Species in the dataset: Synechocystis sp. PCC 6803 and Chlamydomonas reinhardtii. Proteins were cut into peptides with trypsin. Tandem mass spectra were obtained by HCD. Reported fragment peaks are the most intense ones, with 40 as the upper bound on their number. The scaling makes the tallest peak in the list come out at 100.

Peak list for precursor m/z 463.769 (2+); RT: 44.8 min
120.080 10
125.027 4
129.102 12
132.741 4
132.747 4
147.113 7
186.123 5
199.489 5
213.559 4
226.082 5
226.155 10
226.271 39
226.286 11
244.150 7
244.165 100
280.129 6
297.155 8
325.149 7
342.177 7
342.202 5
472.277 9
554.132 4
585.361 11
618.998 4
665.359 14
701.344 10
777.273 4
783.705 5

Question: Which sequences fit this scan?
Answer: QNVLLDPK
P(correct): 99%

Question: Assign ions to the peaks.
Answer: 129.102 [y(1)-H2O]; 147.113 [y(1)]; 226.082 [b(2)-NH3]; 226.155 [y(2)-H2O]; 244.165 [y(2)]; 325.149 [b(3)-NH3]; 342.177 [b(3)]; 342.202 [int LLD]; 472.277 [y(4)]; 585.361 [y(5)]; 665.359 [b(6)-H2O]